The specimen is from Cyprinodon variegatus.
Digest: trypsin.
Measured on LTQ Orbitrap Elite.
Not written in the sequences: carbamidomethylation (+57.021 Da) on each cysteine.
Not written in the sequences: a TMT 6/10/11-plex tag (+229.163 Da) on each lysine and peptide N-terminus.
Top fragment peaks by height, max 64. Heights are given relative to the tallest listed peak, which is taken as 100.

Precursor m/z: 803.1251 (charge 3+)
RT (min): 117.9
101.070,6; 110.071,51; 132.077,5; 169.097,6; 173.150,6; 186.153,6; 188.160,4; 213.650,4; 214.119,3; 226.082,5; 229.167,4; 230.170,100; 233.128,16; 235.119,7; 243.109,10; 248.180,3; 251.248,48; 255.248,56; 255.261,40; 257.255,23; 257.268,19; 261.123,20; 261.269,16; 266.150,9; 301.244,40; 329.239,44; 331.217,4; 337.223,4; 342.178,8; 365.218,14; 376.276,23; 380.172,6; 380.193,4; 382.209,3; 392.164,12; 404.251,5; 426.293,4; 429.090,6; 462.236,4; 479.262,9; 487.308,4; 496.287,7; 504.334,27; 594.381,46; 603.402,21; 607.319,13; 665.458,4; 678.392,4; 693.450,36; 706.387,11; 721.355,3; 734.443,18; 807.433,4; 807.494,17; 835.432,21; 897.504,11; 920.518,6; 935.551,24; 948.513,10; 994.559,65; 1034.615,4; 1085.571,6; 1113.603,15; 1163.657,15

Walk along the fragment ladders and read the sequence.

The precursor m/z of 803.1251 at charge 3+ translates to a neutral mass of 2406.353 Da.

The y ions, taken from the C-terminus, build up from water plus a proton (19.018):
y1 376.276: +357.258 = K(+229.16)
y2 504.334: +128.058 = Q
y3 603.402: +99.068 = V
y4 734.443: +131.041 = M
y5 897.504: +163.061 = Y
y6 994.559: +97.055 = P
Step from the final y ion to the whole peptide (MH+): 1412.80 = a stretch that the mass alone does not identify

Start at 1.007 (a proton) and follow the b series from the N-terminus:
b1 329.239: +328.232 = V with the terminal +229.16
b2 426.293: +97.054 = P
b4 594.381: +168.088 = a gap that could be A + P
b5 693.450: +99.069 = V
b6 807.494: +114.044 = N
b7 935.551: +128.057 = Q
b8 1034.615: +99.064 = V
b9 1163.657: +129.042 = E

From b 1163.657, y 994.559 and the neutral mass: 250.15 = a gap that could be H + L/I

From these steps alone: VP[gap 168.088]VNQVE[gap 250.15]PYMVQK.

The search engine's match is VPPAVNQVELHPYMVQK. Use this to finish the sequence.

- PA: calculated 168.090, observed 168.088
- LH: calculated 250.143, observed 250.15
Peptide mass: 2406.350 Da (calculated).

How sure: very high, 99%
Labelled peaks: 101.07: imm. Q | 110.07: imm. H | 169.10: int(PA) | 214.12: int(VN) | 230.17: intact tag | 233.13: int(PY-CO) | 235.12: int(HP) | 243.11: int(NQ) | 261.12: int(PY) | 266.15: int(PPA) | 301.24: a1 | 329.24: b1 | 342.18: int(VNQ) | 365.22: int(PPAV) | 376.28: y1 | 380.19: int(ELH) | 382.21: int(PAVN) | 392.16: int(PYM) | 426.29: b2 | 479.26: int(VELH) | 487.31: y2-NH3 | 504.33: y2 | 594.38: b4 | 603.40: y3 | 607.32: int(PPAVNQ) | 665.46: a5 | 693.45: b5 | 734.44: y4 | 807.49: b6 | 897.50: y5 | 935.55: b7 | 994.56: y6 | 1034.62: b8 | 1163.66: b9